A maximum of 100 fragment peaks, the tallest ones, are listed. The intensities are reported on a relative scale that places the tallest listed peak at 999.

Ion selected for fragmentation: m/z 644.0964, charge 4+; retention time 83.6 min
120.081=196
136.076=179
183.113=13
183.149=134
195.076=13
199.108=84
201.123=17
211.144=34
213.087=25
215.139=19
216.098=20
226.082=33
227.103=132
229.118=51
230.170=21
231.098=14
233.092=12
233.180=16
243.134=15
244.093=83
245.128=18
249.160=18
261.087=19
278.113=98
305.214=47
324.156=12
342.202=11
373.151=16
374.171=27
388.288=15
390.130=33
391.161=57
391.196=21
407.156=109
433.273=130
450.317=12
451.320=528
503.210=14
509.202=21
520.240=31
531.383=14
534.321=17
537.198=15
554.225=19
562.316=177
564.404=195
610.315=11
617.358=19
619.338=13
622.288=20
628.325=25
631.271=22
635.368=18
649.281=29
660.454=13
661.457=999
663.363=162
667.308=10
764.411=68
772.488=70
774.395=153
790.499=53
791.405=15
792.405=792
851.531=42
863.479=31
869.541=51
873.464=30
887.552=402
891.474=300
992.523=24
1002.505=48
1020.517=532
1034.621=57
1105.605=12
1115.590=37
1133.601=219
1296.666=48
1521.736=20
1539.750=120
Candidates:
#1 [TMTpro]-QETEVELYNEFPEPIK[TMTpro]: confident
Modifications: a TMTpro tag on the N-terminus and a TMTpro tag on K16
Molecular formula: C105[13C]14H183N21[15N]4O37
Theoretical neutral mass: 2572.3558 Da
Precursor error: +0.3 ppm
Backbone bonds with an ion: 14 of 15
Protein match: Ras-related protein Rab-7a (Rab7a, P09527)
Protein positions: 176-191
Residues the ladder does not order: N9-E10
Ions assigned:
ion	m/z
Imm-F	120.081
Imm-Y	136.076
int(PI-CO)	183.149
int(PE-CO)	199.108
int(EV-CO)	201.123
int(PI)	211.144
int(ET-H2O)	213.087
int(EL-CO)	215.139
int(NE-CO)	216.098
int(NE-H2O)	226.082
int(PE)	227.103
int(EV)	229.118
int(ET)	231.098
int(EL)	243.134
int(NE)	244.093
int(FP)	245.128
int(YN)	278.113
tag ion	305.214
int(PEP)	324.156
int(VEL)	342.202
int(NEF-H2O)	373.151
int(EFP)	374.171
int(NEF)	391.161
int(LYN)	391.196
int(YNE)	407.156
b1	433.273
y1	451.320
int(EFPE)	503.210
int(ELYN)	520.240
a2	534.321
int(YNEF)	554.225
b2	562.316
y2	564.404
a3	635.368
y3	661.457
b3	663.363
a4	764.411
y4-H2O	772.488
b4-H2O	774.395
y4	790.499
b4	792.405
a5	863.479
y5-H2O	869.541
b5-H2O	873.464
y5	887.552
b5	891.474
a6	992.523
b6-H2O	1002.505
b6	1020.517
y6	1034.621
a7	1105.605
b7-H2O	1115.590
b7	1133.601
b8	1296.666
b10-H2O	1521.736
b10	1539.750

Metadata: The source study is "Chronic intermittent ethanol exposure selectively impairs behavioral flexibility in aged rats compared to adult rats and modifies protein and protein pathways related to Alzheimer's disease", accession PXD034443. The sample was sourced from Rattus norvegicus. Sample details: material: hippocampus; time: aged (70 weeks old at start); tmt mix: ethanol gavage and water gavage rats; fraction: 14. Digestion: trypsin. Measurements were performed with Q Exactive HF as the instrument.